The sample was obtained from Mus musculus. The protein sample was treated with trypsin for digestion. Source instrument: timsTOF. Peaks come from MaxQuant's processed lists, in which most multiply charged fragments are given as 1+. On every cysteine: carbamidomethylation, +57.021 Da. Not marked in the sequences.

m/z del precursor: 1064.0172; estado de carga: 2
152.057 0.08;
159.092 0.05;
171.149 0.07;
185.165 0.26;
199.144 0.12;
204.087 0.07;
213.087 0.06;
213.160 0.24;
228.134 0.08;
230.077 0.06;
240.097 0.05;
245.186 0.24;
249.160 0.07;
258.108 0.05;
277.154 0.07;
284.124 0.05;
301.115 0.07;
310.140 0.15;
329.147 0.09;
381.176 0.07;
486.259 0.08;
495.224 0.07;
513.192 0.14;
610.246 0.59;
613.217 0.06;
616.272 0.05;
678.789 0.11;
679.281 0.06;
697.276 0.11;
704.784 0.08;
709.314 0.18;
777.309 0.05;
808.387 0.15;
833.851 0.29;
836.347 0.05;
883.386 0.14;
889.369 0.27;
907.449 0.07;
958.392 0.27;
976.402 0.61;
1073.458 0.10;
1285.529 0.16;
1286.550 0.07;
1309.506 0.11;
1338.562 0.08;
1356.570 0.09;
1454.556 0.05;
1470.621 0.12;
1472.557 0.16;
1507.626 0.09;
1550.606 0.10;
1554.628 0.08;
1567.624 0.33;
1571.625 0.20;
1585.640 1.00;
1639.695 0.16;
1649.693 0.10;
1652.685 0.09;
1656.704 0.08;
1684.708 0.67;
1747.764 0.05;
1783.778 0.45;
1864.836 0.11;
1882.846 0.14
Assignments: y2 +IL at 245.19, b2 +IY at 277.15, b5 +SHD at 616.27, b8 +GTD at 889.37, b9 +S at 976.40, b10 +P at 1073.46, b12 +PD at 1285.53, b13 +A at 1356.57, b13++ at 678.79, b14 +N at 1470.62, b15 +D at 1585.64, b16 +V at 1684.71, b17 +V at 1783.78, b18 +V at 1882.85, b9-H2O at 958.39, b13-H2O at 1338.56, b15-H2O at 1567.62, b16-H2O++ at 833.85, b17-H2O++ at 883.39, b18-H2O at 1864.84, a2 at 249.16, a16 at 1656.70, VV-CO internal at 171.15, VI-CO internal at 185.17, VV internal at 199.14, PD internal at 213.09, VI internal at 213.16, ND internal at 230.08, PDA internal at 284.12, DAN internal at 301.12, PPD internal at 310.14, NDV internal at 329.15, PPDA internal at 381.18, PDAND internal at 513.19, PPDAND internal at 610.25
Hits:
  IYSHDGTDSPPDANDVVVIL [99%]
Mods: none | Calculated mass: 2126.0168 Da | Bonds covered: 12 of 19 | Source protein: UDP-glucose:glycoprotein glucosyltransferase 1 (Uggt1, Q6P5E4) | Position in protein: 1178-1197 | Organism: Mus musculus | Precursor neutral mass: 2126.020 Da | Peptide ends: one end was not made by the enzyme